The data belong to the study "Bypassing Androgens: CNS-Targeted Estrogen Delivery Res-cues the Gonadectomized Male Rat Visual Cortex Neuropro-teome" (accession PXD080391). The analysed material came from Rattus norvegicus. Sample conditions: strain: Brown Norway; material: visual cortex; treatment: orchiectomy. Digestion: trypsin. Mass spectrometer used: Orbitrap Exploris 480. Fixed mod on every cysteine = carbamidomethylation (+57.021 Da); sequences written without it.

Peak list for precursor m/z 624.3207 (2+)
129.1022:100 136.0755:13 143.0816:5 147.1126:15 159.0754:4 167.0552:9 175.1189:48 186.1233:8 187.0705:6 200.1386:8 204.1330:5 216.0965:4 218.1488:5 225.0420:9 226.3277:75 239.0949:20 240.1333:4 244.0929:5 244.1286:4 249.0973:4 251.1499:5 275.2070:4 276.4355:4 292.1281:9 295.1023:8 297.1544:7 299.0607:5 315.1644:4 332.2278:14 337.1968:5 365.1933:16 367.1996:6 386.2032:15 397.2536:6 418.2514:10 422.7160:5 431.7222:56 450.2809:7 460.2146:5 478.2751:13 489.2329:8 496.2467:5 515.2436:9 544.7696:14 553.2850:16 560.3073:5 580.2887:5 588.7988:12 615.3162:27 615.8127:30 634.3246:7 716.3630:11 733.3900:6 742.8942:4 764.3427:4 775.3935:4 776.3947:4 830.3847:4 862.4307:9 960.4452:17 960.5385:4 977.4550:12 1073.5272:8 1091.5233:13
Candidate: AAKDEVSESRR (secure)
Theoretical neutral mass: 1246.6266 Da; Error: +0.2 ppm; Bond coverage: 8 of 10; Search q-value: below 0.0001; Protein's organism: Rattus norvegicus; Observed mass: 1246.627 Da; Stretches of unproven order: S7-E8, S9-R10
Marked peaks:
143.08  b2
175.12  y1
200.14  int(AK)
244.13  int(KD)
315.16  int(AKD)
367.20  y6 2+
386.20  b4
418.25  y3
422.72  y7-H2O 2+
431.72  y7 2+
460.21  int(SESR)
489.23  y8 2+
515.24  b5
544.77  y9-NH3 2+
553.29  y9 2+
580.29  y10-NH3 2+
588.80  y10 2+
615.32  precursor-H2O 2+
615.81  precursor-NH3 2+
634.32  y5
716.36  y6-NH3
733.39  y6
830.38  b8
862.43  y7
960.45  y8-NH3
977.46  y8
1073.53  b10